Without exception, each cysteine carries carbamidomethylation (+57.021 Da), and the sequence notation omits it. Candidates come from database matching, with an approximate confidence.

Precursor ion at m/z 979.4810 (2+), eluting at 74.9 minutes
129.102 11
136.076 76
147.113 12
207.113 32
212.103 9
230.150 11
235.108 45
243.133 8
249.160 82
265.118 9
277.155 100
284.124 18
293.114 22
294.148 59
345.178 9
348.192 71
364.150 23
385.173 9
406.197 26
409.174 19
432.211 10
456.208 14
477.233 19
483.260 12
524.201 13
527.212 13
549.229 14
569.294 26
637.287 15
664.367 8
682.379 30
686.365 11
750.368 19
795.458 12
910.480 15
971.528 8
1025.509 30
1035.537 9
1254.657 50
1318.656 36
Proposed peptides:
#1 LYAYEPADTALLLDN[Deamidated]M[Oxidation]K, firm
Modifications: deamidation on N15 and oxidation on M16
Elemental formula: C88H136N18O30S
Precursor error: +4.3 ppm
Cleavages seen: 10 of 16
Source protein: Anterior gradient protein 2 homolog (AGR2, O95994)
Residues: 149-165
Organism: Homo sapiens
Neutral mass: 1956.947 Da
Ion assignments:
277.155  b2
249.160  a2
136.076  Imm-Y
348.192  b3
294.148  y2
1254.657  y12-CH4SO
235.108  YA internal
1318.656  y12
207.113  YA-CO internal
569.294  PADTAL internal
364.150  AYE internal
293.114  YE internal
750.368  y6
409.174  y3
284.124  PAD internal
637.287  y5
456.208  PADTA internal
527.212  YAYE internal
524.201  y4
147.113  y1
230.150  y2-CH4SO
129.102  y1-H2O
1035.537  y9
345.178  y3-CH4SO
265.118  YE-CO internal
385.173  PADT internal

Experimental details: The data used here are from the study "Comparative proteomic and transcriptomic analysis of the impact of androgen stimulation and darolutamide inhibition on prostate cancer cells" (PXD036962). The sample material stems from Homo sapiens. Experimental condition: strain: VCaP; material: prostate cancer cell line. Peptides were generated by digestion with trypsin. Fragmentation: HCD; instrument: Q Exactive Plus.